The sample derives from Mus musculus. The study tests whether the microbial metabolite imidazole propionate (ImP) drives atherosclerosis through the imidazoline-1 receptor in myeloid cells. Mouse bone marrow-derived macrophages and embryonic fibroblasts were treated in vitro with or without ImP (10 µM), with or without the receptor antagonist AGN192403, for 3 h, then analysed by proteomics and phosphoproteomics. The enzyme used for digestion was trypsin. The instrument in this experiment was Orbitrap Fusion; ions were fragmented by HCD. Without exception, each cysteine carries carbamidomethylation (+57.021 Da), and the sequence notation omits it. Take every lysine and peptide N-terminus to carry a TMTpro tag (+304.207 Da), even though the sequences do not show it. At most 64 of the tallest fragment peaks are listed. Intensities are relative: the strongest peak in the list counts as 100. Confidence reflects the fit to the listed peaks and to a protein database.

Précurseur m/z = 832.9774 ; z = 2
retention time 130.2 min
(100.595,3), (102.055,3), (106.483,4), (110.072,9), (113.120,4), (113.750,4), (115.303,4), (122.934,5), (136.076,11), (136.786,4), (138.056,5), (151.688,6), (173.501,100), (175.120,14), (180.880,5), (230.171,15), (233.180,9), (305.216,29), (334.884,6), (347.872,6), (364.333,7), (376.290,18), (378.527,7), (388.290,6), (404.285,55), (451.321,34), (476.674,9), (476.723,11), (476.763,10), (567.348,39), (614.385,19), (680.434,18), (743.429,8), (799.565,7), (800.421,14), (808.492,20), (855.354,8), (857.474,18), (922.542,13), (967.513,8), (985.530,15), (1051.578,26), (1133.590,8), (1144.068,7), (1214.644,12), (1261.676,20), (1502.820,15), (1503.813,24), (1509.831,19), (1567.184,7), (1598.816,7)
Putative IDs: {"VYLQNEYK": 0.99}
Modifications: only the fixed ones; Formula: C65[13C]14H123N13[15N]4O21; Monoisotopic mass: 1663.9431 Da; Mass error: -1.7 ppm; Measured neutral mass: 1663.940 Da
Matched peaks:
(100.595,3) <none>, (102.055,3) <immonium E>, (106.483,4) <none>, (110.072,9) <none>, (113.120,4) <none>, (113.750,4) <none>, (115.303,4) <none>, (122.934,5) <none>, (136.076,11) <immonium Y>, (136.786,4) <none>, (138.056,5) <none>, (151.688,6) <none>, (173.501,100) <none>, (175.120,14) <none>, (180.880,5) <none>, (230.171,15) <none>, (233.180,9) <none>, (305.216,29) <intact tag>, (334.884,6) <none>, (347.872,6) <none>, (364.333,7) <none>, (376.290,18) <a1>, (378.527,7) <none>, (388.290,6) <none>, (404.285,55) <b1>, (451.321,34) <y1>, (476.674,9) <none>, (476.723,11) <none>, (476.763,10) <none>, (567.348,39) <b2>, (614.385,19) <y2>, (680.434,18) <b3>, (743.429,8) <y3>, (799.565,7) <none>, (800.421,14) <none>, (808.492,20) <b4>, (855.354,8) <none>, (857.474,18) <y4>, (922.542,13) <b5>, (967.513,8) <y5-H2O>, (985.530,15) <y5>, (1051.578,26) <b6>, (1133.590,8) <none>, (1144.068,7) <none>, (1214.644,12) <b7>, (1261.676,20) <y7>, (1502.820,15) <none>, (1503.813,24) <none>, (1509.831,19) <none>, (1567.184,7) <none>, (1598.816,7) <none>